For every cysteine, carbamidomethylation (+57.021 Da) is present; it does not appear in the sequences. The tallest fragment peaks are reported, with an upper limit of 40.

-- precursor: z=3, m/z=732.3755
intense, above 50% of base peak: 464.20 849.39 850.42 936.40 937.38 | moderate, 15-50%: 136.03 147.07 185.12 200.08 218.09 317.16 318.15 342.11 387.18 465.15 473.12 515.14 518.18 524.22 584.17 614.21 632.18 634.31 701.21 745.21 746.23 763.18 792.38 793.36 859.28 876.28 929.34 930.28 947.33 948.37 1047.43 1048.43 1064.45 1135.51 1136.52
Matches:
  SGGSAANSMIALAQSGGTGIFVAK (secure, 99%)
PTMs: none
Chemical formula: C93H155N27O32S
Calculated mass: 2194.1052 Da
Explained intensity: 73%
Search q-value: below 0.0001
Protein: PfkB (Tery_3284, Q10ZC8)
Location: 64-87
Species: Trichodesmium erythraeum
Precursor neutral mass: 2194.105 Da
Residues whose order the peaks leave open: S1-S8, G17-T18, G19-I20
Assigned peaks:
- 147.07: y1
- 218.09: y2
- 317.16: y3
- 464.20: y4
- 634.31: y6
- 792.38: y8
- 849.39: y9
- 936.40: y10
- 1064.45: y11
- 1135.51: y12
- 632.18: b8
- 763.18: b9
- 876.28: b10
- 947.33: b11
- 200.08: y2-H2O
- 1047.43: y11-NH3
- 342.11: b5-H2O
- 614.21: b8-H2O
- 745.21: b9-H2O
- 746.23: b9-NH3
- 859.28: b10-NH3
- 929.34: b11-H2O
- 930.28: b11-NH3
- 937.38: y10 isotope
- 948.37: b11 isotope
- 1048.43: y11-NH3 isotope
- 1136.52: y12 isotope

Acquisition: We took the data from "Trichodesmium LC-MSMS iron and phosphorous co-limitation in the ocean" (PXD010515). Origin (species): Trichodesmium erythraeum IMS101. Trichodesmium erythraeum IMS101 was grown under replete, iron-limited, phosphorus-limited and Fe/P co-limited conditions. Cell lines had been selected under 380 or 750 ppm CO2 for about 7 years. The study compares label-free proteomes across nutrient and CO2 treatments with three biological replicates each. Sample details: strain: IMS101. Digest: trypsin. The peptides were measured on Orbitrap Fusion. Fragment masses are of low resolution, good to about 0.5 m/z.